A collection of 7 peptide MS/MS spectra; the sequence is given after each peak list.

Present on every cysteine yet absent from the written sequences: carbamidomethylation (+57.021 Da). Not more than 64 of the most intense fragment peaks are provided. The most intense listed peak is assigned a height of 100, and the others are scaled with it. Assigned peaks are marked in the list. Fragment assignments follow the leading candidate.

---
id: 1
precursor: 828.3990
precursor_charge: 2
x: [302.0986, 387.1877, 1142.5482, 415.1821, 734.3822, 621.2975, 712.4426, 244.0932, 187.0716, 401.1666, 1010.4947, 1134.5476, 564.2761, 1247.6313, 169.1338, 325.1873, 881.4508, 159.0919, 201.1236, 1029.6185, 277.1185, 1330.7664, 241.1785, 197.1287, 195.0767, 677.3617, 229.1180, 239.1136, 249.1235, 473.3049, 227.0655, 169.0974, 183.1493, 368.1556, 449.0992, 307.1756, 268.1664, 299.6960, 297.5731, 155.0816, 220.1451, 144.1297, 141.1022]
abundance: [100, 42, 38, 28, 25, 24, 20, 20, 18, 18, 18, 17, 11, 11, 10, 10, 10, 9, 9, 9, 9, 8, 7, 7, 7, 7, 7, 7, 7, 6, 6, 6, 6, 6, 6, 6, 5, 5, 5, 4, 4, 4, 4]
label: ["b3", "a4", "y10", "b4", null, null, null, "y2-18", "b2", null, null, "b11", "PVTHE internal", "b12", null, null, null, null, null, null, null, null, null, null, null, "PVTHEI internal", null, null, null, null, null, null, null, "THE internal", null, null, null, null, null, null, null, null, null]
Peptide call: ADDIVGPVTHEIFEN
Match confidence: 90%
Alternative assignments: -
Modifications: none
Calculated monoisotopic mass: 1654.7839 Da
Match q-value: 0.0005

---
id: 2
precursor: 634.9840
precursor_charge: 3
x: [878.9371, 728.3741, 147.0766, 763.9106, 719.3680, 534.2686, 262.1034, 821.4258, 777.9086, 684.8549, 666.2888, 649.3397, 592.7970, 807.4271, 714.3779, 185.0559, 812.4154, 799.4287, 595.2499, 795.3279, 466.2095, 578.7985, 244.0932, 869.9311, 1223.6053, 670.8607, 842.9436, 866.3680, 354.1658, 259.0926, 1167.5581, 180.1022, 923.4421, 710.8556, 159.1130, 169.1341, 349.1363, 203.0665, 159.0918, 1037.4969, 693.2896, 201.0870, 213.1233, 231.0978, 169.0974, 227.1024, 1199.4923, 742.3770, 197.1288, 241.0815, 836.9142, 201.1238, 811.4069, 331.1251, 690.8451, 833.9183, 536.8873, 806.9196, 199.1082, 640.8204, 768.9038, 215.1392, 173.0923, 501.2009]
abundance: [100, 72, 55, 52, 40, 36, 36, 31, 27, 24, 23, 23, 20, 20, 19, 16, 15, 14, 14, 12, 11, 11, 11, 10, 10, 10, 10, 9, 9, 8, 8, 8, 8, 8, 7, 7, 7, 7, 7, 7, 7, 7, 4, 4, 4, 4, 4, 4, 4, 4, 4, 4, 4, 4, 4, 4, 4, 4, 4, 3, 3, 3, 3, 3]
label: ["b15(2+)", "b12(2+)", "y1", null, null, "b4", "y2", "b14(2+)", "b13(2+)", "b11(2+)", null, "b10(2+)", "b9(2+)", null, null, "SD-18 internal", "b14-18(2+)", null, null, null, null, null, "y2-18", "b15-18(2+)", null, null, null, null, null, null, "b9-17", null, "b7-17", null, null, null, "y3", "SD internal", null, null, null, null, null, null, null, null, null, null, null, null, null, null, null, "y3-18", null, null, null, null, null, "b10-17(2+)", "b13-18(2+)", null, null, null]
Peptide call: YVRDYRSPFIASVSDQ
Match confidence: 99%
Alternative assignments: -
Modifications: none
Calculated monoisotopic mass: 1901.9272 Da
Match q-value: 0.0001

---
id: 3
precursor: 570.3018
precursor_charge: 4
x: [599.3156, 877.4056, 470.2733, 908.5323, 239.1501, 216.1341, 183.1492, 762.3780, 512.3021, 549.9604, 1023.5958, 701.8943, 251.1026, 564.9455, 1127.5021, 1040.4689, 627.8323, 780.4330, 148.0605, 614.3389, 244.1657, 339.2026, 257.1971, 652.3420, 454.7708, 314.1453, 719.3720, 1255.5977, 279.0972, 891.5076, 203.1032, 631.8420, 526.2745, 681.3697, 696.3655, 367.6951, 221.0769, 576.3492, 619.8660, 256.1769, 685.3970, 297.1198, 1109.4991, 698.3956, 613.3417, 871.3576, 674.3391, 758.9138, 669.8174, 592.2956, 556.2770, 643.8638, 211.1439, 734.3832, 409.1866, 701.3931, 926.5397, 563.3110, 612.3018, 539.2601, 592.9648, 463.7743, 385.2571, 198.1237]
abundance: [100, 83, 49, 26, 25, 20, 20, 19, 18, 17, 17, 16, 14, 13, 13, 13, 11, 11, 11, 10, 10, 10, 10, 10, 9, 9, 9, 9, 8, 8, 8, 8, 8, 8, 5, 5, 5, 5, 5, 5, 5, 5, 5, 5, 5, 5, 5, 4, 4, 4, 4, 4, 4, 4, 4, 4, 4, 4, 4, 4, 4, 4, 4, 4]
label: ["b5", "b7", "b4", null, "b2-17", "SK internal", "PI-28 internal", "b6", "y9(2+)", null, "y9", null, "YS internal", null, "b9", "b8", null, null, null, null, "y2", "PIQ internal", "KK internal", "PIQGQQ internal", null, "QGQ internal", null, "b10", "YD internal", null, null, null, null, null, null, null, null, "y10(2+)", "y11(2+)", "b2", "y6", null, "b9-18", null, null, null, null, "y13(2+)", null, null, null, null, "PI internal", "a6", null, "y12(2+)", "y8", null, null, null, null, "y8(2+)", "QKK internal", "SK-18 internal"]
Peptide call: VRVDEYDYSKPIQGQQKKP
Match confidence: 99%
Alternative assignments: -
Modifications: none
Calculated monoisotopic mass: 2277.1753 Da
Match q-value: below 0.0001

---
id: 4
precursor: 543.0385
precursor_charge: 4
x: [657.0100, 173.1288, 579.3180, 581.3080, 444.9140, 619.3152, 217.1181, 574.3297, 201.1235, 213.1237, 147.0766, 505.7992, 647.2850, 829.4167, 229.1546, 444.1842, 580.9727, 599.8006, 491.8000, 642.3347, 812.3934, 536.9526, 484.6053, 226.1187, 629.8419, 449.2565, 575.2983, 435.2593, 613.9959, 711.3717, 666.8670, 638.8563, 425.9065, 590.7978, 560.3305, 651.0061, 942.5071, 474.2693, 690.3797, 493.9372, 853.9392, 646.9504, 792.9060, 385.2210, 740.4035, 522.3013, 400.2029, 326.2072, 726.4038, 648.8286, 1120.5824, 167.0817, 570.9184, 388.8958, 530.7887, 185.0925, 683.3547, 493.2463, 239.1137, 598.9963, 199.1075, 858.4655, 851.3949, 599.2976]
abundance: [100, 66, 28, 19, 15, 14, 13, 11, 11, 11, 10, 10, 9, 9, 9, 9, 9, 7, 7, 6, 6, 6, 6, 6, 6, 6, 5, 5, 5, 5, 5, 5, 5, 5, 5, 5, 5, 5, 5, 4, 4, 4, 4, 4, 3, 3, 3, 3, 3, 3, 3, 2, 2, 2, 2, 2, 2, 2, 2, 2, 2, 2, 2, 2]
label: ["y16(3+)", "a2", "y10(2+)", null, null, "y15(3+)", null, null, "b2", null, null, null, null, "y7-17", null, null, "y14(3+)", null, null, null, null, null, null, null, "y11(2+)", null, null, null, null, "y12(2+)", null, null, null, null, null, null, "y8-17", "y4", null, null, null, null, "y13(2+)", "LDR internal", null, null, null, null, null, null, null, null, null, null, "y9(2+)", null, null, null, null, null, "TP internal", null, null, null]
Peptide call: SILDRYYTPTISRERAVE
Match confidence: 99%
Alternative assignments: -
Modifications: none
Calculated monoisotopic mass: 2168.1226 Da
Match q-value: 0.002

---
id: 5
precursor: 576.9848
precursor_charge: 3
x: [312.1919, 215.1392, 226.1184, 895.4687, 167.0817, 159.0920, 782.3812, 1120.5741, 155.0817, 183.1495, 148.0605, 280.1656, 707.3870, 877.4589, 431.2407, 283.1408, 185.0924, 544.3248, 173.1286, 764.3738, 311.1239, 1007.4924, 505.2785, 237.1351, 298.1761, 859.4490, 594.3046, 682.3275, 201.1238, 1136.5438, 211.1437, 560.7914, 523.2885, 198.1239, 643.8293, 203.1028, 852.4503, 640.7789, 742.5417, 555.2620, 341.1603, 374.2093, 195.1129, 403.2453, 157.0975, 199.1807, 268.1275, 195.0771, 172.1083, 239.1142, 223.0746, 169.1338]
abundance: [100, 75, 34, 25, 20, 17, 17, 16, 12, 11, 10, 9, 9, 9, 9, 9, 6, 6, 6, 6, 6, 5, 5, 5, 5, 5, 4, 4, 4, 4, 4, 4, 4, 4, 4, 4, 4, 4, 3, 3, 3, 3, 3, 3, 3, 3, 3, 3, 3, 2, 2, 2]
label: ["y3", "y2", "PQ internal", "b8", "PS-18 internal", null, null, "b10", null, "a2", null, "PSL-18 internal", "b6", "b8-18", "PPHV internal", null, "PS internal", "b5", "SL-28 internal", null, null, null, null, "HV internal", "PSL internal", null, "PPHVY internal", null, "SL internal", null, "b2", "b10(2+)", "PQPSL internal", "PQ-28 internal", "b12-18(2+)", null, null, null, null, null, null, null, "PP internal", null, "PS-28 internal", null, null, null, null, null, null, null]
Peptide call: LPPHVYSTPQPSLPPV
Match confidence: 90%
Alternative assignments: -
Modifications: none
Calculated monoisotopic mass: 1727.9247 Da
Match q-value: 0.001

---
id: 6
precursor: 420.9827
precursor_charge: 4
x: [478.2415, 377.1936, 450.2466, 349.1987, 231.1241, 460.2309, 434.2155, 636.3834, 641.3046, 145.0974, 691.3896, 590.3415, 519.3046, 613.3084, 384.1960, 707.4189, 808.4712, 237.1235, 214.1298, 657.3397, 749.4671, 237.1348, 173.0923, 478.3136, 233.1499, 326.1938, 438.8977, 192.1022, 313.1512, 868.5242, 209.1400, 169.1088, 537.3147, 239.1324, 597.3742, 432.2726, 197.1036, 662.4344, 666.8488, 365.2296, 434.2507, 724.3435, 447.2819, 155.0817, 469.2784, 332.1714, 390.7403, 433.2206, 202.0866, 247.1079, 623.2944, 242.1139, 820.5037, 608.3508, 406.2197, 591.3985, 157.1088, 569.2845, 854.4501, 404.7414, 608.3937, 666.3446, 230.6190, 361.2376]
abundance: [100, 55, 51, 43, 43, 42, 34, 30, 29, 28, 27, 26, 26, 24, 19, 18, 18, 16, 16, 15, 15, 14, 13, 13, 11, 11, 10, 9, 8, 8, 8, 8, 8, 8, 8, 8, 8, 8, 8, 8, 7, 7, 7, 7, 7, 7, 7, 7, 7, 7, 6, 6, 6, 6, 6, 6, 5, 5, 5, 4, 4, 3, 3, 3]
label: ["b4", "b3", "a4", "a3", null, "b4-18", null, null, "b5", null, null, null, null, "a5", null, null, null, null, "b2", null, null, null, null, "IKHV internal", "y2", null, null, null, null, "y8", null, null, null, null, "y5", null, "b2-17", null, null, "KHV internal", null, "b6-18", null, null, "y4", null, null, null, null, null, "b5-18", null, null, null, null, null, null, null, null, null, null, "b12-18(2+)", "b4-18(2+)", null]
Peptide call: RGYTYTASAIKHVIT
Match confidence: 99%
Alternative assignments: -
Modifications: none
Calculated monoisotopic mass: 1679.8995 Da
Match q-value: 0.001

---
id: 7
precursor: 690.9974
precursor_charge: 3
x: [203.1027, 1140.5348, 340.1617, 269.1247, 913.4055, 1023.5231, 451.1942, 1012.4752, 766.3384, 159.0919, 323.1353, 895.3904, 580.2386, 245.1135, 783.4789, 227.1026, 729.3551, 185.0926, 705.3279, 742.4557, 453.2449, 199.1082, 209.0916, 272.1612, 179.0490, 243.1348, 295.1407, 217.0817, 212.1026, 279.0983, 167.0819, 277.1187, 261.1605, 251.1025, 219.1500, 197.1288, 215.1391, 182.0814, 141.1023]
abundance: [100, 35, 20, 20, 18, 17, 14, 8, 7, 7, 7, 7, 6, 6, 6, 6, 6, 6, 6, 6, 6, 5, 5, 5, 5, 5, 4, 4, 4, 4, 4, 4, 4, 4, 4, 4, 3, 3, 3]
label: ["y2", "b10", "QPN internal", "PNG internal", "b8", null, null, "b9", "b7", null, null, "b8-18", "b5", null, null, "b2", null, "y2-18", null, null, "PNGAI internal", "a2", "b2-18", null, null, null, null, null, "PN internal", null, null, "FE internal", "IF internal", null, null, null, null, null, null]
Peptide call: PEDHTVSFVQPNGAIFEPS
Match confidence: 90%
Alternative assignments: -
Modifications: none
Calculated monoisotopic mass: 2069.9694 Da
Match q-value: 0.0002

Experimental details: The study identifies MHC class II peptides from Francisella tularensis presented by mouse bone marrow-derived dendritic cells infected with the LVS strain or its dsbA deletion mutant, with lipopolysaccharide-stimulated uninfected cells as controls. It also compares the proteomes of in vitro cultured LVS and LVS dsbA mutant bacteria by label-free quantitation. The peptides were analyzed without enzymatic digestion. Run on Q Exactive.